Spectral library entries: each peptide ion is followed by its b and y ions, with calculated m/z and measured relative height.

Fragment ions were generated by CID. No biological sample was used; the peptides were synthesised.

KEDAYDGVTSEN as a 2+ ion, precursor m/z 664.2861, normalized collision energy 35
picco 262.103 int. 6 (y2)
picco 349.135 int. 9 (y3)
picco 373.172 int. 3 (b3)
picco 390.164 int. 1 (b7²⁺)
picco 439.698 int. 1 (b8²⁺)
picco 444.209 int. 9 (b4)
picco 450.183 int. 38 (y4)
picco 490.222 int. 3 (b9²⁺)
picco 533.738 int. 4 (b10²⁺)
picco 549.251 int. 6 (y5)
picco 598.259 int. 32 (b11²⁺)
picco 606.273 int. 16 (y6)
picco 607.272 int. 35 (b5)
picco 721.300 int. 17 (y7)
picco 722.299 int. 25 (b6)
picco 779.321 int. 5 (b7)
picco 878.389 int. 100 (b8)
picco 884.363 int. 9 (y8)
picco 955.400 int. 3 (y9)
picco 979.437 int. 37 (b9)
picco 1066.469 int. 12 (b10)
picco 1070.427 int. 2 (y10)
picco 1195.511 int. 13 (b11)

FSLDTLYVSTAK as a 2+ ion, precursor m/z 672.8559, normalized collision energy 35
picco 218.150 int. 6 (y2)
picco 235.108 int. 28 (b2)
picco 319.198 int. 22 (y3)
picco 334.684 int. 2 (y6²⁺)
picco 348.192 int. 4 (b3)
picco 406.230 int. 98 (y4)
picco 463.219 int. 43 (b4)
picco 505.298 int. 56 (y5)
picco 555.806 int. 20 (y10²⁺)
picco 564.266 int. 22 (b5)
picco 599.322 int. 4 (y11²⁺)
picco 668.361 int. 9 (y6)
picco 781.445 int. 72 (y7)
picco 840.414 int. 20 (b7)
picco 882.493 int. 83 (y8)
picco 939.482 int. 35 (b8)
picco 997.520 int. 100 (y9)
picco 1026.514 int. 11 (b9)
picco 1110.604 int. 93 (y10)
picco 1197.636 int. 15 (y11)
picco 1198.599 int. 7 (b11)

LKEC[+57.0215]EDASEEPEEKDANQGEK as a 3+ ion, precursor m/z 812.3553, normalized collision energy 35
picco 242.186 int. 3 (b2)
picco 333.177 int. 3 (y3)
picco 371.229 int. 6 (b3)
picco 445.222 int. 4 (y8²⁺)
picco 461.235 int. 2 (y4)
picco 509.744 int. 6 (y9²⁺)
picco 531.260 int. 1 (b4)
picco 575.278 int. 6 (y5)
picco 596.245 int. 2 (b10²⁺)
picco 622.791 int. 65 (y11²⁺)
picco 646.315 int. 20 (y6)
picco 660.302 int. 4 (b5)
picco 687.313 int. 15 (y12²⁺)
picco 751.834 int. 4 (y13²⁺)
picco 761.342 int. 26 (y7)
picco 773.814 int. 1 (b13²⁺)
picco 775.329 int. 5 (b6)
picco 795.350 int. 13 (y14²⁺)
picco 830.868 int. 27 (y15²⁺)
picco 846.366 int. 5 (b7)
picco 888.382 int. 19 (y16²⁺)
picco 889.437 int. 17 (y8)
picco 895.375 int. 11 (b15²⁺)
picco 930.894 int. 3 (b16²⁺)
picco 933.398 int. 5 (b8)
picco 952.903 int. 15 (y17²⁺)
picco 987.915 int. 2 (b17²⁺)
picco 1018.480 int. 10 (y9)
picco 1032.919 int. 37 (y18²⁺)
picco 1051.945 int. 2 (b18²⁺)
picco 1062.441 int. 18 (b9)
picco 1080.455 int. 5 (b19²⁺)
picco 1097.440 int. 100 (y19²⁺)
picco 1144.977 int. 6 (b20²⁺)
picco 1147.523 int. 3 (y10)
picco 1191.483 int. 30 (b10)
picco 1244.575 int. 23 (y11)
picco 1373.618 int. 4 (y12)
picco 1417.579 int. 4 (b12)
picco 1546.621 int. 3 (b13)

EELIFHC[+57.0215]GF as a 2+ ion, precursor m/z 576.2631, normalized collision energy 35
picco 166.086 int. 2 (y1)
picco 223.108 int. 1 (y2)
picco 259.092 int. 4 (b2)
picco 372.177 int. 6 (b3)
picco 383.138 int. 14 (y3)
picco 390.679 int. 3 (y6²⁺)
picco 447.221 int. 6 (y7²⁺)
picco 485.261 int. 7 (b4)
picco 493.724 int. 9 (b8²⁺)
picco 520.197 int. 25 (y4)
picco 632.329 int. 2 (b5)
picco 667.266 int. 100 (y5)
picco 769.388 int. 3 (b6)
picco 780.350 int. 20 (y6)
picco 893.434 int. 8 (y7)
picco 986.440 int. 3 (b8)

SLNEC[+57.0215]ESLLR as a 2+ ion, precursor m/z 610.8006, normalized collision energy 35
picco 175.119 int. 4 (y1)
picco 201.123 int. 6 (b2)
picco 288.203 int. 16 (y2)
picco 315.166 int. 3 (b3)
picco 401.287 int. 10 (y3)
picco 444.209 int. 11 (b4)
picco 488.319 int. 23 (y4)
picco 510.743 int. 100 (y8²⁺)
picco 567.285 int. 4 (y9²⁺)
picco 604.240 int. 2 (b5)
picco 617.362 int. 14 (y5)
picco 733.282 int. 7 (b6)
picco 777.392 int. 48 (y6)
picco 820.314 int. 3 (b7)
picco 906.435 int. 26 (y7)
picco 933.398 int. 6 (b8)
picco 1020.478 int. 49 (y8)
picco 1046.482 int. 10 (b9)